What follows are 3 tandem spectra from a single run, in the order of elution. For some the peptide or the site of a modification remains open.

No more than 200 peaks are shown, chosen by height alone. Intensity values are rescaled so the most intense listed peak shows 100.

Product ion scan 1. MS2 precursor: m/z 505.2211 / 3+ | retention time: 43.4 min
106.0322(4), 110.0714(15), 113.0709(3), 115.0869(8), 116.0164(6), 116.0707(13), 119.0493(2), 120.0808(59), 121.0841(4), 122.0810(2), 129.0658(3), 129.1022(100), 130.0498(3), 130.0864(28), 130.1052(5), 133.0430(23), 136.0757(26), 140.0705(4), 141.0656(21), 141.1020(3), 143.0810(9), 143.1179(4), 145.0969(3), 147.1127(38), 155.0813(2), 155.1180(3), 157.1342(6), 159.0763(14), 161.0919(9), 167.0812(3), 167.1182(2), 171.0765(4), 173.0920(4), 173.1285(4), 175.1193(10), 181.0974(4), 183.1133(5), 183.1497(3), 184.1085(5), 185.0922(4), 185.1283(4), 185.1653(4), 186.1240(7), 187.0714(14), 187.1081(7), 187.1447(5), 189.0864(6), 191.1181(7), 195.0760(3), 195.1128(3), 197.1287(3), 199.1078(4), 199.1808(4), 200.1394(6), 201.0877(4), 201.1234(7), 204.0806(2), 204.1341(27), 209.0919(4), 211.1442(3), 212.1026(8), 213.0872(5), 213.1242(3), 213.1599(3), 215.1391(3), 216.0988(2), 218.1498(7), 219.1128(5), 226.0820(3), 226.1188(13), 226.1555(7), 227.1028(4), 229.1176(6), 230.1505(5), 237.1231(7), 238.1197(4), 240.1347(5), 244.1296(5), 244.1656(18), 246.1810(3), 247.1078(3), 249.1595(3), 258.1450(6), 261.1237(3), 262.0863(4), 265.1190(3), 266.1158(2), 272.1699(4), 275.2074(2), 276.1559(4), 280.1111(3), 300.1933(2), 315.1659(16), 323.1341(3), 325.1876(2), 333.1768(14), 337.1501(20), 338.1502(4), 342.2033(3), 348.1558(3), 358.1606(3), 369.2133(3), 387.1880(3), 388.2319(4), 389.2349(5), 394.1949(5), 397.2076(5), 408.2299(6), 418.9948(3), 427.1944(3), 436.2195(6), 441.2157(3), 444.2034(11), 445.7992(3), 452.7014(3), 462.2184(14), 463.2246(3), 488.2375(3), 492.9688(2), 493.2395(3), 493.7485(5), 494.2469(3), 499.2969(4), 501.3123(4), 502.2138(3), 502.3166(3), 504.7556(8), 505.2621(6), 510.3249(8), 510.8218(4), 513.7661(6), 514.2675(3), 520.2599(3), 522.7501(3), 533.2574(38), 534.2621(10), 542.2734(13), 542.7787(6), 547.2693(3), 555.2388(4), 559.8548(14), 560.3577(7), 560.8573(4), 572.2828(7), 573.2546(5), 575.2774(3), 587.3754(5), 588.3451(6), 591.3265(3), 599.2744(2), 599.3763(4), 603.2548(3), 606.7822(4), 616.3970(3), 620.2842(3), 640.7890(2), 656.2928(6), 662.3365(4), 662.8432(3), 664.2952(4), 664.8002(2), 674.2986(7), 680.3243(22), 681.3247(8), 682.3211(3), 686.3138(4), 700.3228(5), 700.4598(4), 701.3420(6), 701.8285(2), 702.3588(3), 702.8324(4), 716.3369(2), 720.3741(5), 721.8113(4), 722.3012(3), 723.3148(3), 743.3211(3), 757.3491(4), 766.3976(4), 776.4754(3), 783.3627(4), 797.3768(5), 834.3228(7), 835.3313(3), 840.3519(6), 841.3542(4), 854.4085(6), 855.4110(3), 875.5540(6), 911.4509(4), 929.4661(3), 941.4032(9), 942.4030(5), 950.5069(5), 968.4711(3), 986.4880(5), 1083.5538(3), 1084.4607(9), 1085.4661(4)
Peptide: ADDKE[+14.0157]TC[+57.0215]FAEEGK [probable]
Modified residues: methylation on E5 and carbamidomethylation on C7
Elemental formula: C62H96N16O26S
Theoretical neutral mass: 1512.6402 Da
Precursor mass error: +0.8 ppm
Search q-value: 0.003
Fragment assignments: 129.1022: y1-H2O, 120.0808: imm(F), 533.2574: y5, 147.1127: y1, 130.0864: y1-NH3, 204.1341: y2, 133.0430: imm(C(cam)), 680.3243: y6, 315.1659: y3-H2O, 159.0763: a2, 333.1768: y3, 462.2184: y4, 187.0714: b2, 534.2621: y5 13C, 941.4032: y8, 1084.4607: y9, 681.3247: y6 13C, 674.2986: b6, 187.1081: y2-NH3, 834.3228: b7, 186.1240: y2-H2O, 840.3519: y7, 656.2928: b6-H2O, 130.1052: y1-H2O 13C, 942.4030: y8 13C, 573.2546: b5, 121.0841: imm(F) 13C, 664.2952: y11 2+, 1085.4661: y9 13C, 721.8113: y12 2+, 841.3542: y7 13C, 606.7822: y10 2+, 555.2388: b5-H2O, 387.1880: internal DKE[+14.0157], 835.3313: b7 13C, 463.2246: y4 13C, 502.2138: internal DDKE[+14.0157], 348.1558: internal FAE, 488.2375: internal DKE[+14.0157]T, 664.8002: y11 2+ 13C

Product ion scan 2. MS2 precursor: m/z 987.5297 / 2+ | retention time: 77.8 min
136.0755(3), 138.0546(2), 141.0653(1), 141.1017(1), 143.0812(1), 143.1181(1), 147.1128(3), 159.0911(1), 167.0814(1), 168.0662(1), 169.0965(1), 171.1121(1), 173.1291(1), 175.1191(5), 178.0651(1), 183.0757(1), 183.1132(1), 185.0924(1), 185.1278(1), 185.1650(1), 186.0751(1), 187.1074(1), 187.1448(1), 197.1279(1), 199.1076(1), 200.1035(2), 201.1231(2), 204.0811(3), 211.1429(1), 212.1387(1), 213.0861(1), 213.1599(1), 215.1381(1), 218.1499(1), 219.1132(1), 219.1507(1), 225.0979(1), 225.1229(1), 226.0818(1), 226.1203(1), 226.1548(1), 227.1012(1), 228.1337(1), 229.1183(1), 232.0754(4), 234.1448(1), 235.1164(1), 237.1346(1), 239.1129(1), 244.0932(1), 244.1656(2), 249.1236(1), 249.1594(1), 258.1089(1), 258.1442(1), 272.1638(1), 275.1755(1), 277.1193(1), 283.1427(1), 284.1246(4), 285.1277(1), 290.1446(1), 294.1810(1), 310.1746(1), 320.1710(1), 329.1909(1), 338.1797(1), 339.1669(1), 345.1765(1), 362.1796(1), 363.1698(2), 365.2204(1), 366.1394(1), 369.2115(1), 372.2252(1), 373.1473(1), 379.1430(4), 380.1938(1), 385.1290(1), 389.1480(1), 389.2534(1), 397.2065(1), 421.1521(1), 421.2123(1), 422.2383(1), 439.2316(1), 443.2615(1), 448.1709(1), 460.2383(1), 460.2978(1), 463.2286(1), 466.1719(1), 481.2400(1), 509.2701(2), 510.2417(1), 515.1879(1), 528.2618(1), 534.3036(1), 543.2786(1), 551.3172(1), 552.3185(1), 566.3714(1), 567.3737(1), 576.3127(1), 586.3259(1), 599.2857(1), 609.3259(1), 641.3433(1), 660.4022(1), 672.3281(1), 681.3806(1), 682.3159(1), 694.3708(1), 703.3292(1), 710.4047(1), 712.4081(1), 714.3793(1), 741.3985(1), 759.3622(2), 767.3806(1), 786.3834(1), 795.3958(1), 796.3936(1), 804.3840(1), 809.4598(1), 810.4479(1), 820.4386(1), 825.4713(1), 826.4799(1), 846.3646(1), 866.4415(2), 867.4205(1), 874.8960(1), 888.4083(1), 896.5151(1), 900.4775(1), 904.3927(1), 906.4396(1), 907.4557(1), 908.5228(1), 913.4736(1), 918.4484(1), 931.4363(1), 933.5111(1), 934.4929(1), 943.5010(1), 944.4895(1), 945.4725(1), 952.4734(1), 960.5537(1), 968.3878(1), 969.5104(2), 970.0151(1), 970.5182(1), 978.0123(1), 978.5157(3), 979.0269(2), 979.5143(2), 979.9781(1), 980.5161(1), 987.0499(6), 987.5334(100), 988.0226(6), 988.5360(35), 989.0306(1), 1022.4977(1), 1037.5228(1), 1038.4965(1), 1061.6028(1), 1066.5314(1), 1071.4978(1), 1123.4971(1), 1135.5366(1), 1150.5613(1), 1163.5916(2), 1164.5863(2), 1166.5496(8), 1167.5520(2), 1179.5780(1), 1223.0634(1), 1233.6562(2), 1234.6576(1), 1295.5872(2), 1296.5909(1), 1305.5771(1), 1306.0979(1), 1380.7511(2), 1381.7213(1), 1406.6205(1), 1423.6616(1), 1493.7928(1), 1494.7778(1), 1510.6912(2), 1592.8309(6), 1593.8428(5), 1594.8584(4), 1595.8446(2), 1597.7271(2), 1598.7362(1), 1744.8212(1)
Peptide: [+42.0106]-SLHTLFGDKLC[+57.0215]TVATLR [uncertain]
Fragment assignments: 175.1191: y1, 978.5157: p-H2O 2+, 1233.6562: y11, 1380.7511: y12, 1234.6576: y11 13C, 1061.6028: y9, 1493.7928: y13, 660.4022: y6, 380.1938: b3, 225.1229: b2-H2O, 463.2286: b4-H2O, 481.2400: b4, 576.3127: b5-H2O, 933.5111: y8, 362.1796: b3-H2O, 900.4775: b16 2+, 215.1381: a2, 741.3985: b6, 372.2252: y3-NH3, 820.4386: y7, 443.2615: y4-NH3, 389.2534: y3

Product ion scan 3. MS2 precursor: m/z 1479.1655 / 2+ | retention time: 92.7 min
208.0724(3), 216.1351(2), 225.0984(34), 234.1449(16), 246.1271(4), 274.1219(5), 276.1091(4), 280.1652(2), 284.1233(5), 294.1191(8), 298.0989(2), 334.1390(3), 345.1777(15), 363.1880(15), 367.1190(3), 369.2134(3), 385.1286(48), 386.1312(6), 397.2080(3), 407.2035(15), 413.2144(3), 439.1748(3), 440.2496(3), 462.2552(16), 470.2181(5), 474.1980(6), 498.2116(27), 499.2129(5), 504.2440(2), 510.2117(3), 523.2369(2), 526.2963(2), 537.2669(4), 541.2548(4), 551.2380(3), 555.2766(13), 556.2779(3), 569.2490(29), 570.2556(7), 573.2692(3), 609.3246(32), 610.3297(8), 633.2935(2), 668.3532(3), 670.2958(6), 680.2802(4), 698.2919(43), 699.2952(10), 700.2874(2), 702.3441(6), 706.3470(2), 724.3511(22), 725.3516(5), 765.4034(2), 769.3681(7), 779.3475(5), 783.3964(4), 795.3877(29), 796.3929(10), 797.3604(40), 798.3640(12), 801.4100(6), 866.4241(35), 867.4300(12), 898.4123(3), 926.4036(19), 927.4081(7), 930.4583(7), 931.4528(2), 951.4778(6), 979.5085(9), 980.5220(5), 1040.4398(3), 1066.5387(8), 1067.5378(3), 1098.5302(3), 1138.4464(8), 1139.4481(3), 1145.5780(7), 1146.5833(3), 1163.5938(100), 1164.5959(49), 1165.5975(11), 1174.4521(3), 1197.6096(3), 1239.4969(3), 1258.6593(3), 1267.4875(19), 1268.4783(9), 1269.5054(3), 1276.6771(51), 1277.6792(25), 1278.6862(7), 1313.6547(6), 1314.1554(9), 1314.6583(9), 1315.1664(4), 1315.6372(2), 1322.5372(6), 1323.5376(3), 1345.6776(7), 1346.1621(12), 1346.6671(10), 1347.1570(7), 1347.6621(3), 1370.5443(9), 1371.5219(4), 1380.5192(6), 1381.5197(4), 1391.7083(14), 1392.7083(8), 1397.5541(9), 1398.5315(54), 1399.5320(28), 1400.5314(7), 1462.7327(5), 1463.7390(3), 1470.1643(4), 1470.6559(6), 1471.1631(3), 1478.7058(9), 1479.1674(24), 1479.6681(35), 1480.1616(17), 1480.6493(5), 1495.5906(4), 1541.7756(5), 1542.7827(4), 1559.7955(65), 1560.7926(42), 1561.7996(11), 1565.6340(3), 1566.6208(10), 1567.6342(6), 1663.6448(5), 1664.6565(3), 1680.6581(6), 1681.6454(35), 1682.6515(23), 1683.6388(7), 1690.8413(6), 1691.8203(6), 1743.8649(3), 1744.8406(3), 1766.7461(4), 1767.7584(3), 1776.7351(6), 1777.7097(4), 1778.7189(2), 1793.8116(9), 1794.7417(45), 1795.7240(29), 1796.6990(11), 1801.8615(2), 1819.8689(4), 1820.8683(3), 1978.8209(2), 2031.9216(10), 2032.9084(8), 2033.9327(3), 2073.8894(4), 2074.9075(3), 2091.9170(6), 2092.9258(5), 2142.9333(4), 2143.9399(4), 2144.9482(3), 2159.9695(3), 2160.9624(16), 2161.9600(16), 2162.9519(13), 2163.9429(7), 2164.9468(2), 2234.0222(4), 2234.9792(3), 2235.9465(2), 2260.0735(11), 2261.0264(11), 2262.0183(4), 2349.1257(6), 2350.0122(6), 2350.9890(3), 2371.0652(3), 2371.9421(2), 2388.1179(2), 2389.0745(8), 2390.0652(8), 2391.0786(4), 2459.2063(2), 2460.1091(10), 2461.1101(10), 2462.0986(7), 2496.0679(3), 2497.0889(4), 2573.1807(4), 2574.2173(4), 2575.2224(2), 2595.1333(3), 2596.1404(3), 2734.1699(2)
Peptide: SHC[+57.0215]IAEVEN[-17.0265]DEMPADLPSLAADFVESK [uncertain]
Fragment assignments: 1163.5938: y11, 1559.7955: y15, 1398.5315: b12, 1276.6771: y12, 1164.5959: y11 13C, 385.1286: b3, 1794.7417: b16, 698.2919: b6, 1560.7926: y15 13C, 797.3604: b7, 1681.6454: b15, 866.4241: y8, 1479.6681: p 2+ 13C, 225.0984: b2, 609.3246: y5, 795.3877: y7, 569.2490: b5, 1399.5320: b12 13C, 498.2116: b4, 1277.6792: y12 13C, 1479.1674: p 2+, 1682.6515: b15 13C, 724.3511: y6, 1267.4875: b11, 926.4036: b8, 1480.1616: p 2+ 13C2, 2160.9624: y20, 2161.9600: y20 13C, 234.1449: y2, 462.2552: y4, 345.1777: y3-H2O, 363.1880: y3, 1391.7083: y13, 2162.9519: y20 13C2, 555.2766: internal PSLAAD, 867.4300: y8 13C, 798.3640: b7 13C, 1165.5975: y11 13C2, 1561.7996: y15 13C2, 2460.1091: y23, 699.2952: b6 13C, 2461.1101: y23 13C, 2031.9216: y19, 1566.6208: b14, 796.3929: y7 13C, 979.5085: y9, 1066.5387: y10, 610.3297: y5 13C, 2032.9084: y19 13C, 2389.0745: y22, 1138.4464: b10, 1392.7083: y13 13C, 2390.0652: y22 13C, 1145.5780: y11-H2O, 1400.5314: b12 13C2, 2163.9429: y20 13C3, 1278.6862: y12 13C2, 769.3681: a7, 570.2556: b5 13C, 927.4081: b8 13C, 2462.0986: y23 13C2, 474.1980: internal C[+57.0215]IAE, 670.2958: a6, 1470.6559: p-H2O 2+ 13C, 1690.8413: y16, 1567.6342: b14 13C, 1380.5192: b12-H2O, 386.1312: b3 13C, 470.2181: a4, 284.1233: internal PAD, 1462.7327: y14, 725.3516: y6 13C, 1663.6448: b15-H2O, 274.1219: internal C[+57.0215]I, 499.2129: b4 13C, 1541.7756: y15-H2O, 779.3475: b7-H2O, 1777.7097: b16-NH3, 246.1271: internal C[+57.0215]I-CO, 1470.1643: p-H2O 2+, 1766.7461: a16, 1819.8689: y17, 2073.8894: b19-H2O, 1381.5197: b12-H2O 13C, 2391.0786: y22 13C2, 2573.1807: y24, 680.2802: b6-H2O, 1495.5906: b13, 541.2548: a5, 2497.0889: b23 13C, 1542.7827: y15-H2O 13C, 367.1190: b3-H2O, 1258.6593: y12-H2O, 1767.7584: a16 13C, 1471.1631: p-H2O 2+ 13C2, 1820.8683: y17 13C, 2074.9075: b19-H2O 13C, 2595.1333: b24, 2596.1404: b24 13C, 2496.0679: b23, 1146.5833: y11-H2O 13C, 369.2134: internal PSLA, 1239.4969: a11, 1067.5378: y10 13C, 1139.4481: b10 13C, 440.2496: internal PSLAA, 1664.6565: b15-H2O 13C, 397.2080: internal PADL, 1463.7390: y14 13C, 2371.0652: y22-H2O, 556.2779: internal PSLAAD 13C, 898.4123: a8, 551.2380: b5-H2O, 334.1390: internal ADF, 216.1351: y2-H2O, 706.3470: y6-H2O, 1978.8209: b18, 1778.7189: b16-NH3 13C, 1801.8615: y17-H2O, 298.0989: internal HC[+57.0215]

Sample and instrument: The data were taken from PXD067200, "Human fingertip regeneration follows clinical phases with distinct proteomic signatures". The sample was taken from Homo sapiens. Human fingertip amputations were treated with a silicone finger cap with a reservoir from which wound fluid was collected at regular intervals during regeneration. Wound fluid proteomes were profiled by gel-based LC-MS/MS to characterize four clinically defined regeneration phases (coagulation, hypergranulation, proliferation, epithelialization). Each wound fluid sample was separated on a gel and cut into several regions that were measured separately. Recorded for this sample: material: wound fluid; clinical group: fingertip amputation wound; treatment: silicone finger cap. enzyme=trypsin. The data come from Q Exactive HF.